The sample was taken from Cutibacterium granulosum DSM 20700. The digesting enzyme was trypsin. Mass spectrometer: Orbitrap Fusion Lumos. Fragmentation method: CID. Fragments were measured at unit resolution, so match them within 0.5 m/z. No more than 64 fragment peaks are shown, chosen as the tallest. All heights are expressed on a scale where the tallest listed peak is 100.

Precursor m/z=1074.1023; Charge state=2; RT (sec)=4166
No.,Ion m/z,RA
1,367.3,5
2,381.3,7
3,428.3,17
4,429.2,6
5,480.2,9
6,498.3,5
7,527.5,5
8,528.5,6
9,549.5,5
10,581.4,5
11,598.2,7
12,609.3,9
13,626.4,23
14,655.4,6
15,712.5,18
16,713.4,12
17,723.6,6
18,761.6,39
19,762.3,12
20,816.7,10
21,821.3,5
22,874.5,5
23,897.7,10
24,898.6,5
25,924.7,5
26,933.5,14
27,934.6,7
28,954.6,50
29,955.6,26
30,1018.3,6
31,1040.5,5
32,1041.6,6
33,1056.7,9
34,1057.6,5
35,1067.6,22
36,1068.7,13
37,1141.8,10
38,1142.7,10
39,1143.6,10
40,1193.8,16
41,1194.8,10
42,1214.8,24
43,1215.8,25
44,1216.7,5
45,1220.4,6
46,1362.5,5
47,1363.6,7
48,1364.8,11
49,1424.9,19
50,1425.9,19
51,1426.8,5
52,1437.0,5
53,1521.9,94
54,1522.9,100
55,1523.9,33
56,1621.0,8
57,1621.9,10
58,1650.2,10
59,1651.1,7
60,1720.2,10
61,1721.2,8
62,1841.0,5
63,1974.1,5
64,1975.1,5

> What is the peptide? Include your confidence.
GVLLDQPPIFLGGQGGAVGPVR, 99%

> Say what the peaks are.
1522.9 is y16 isotope; 1521.9 is y16; 954.6 is y11; 761.6 is y16++; 955.6 is y11 isotope; 1214.8 is y13; 626.4 is b6; 1067.6 is y12; 1424.9 is y15; 1425.9 is y15 isotope; 712.5 is y8; 428.3 is y4; 1193.8 is b11; 933.5 is b9; 1068.7 is y12 isotope; 1650.2 is y17; 1194.8 is b11 isotope; 897.7 is y10; 1720.2 is b18; 609.3 is b6-NH3; 1721.2 is b18 isotope; 1621.0 is b17; 934.6 is b9 isotope; 1651.1 is y17 isotope; 723.6 is b7; 655.4 is y7; 429.2 is y4 isotope; 498.3 is b5; 527.5 is y5; 581.4 is y6-NH3; 1974.1 is y20-NH3; 898.6 is y10 isotope; 1975.1 is y20-NH3 isotope

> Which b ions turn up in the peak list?
b5, b6, b7, b9, b11, b17 and b18.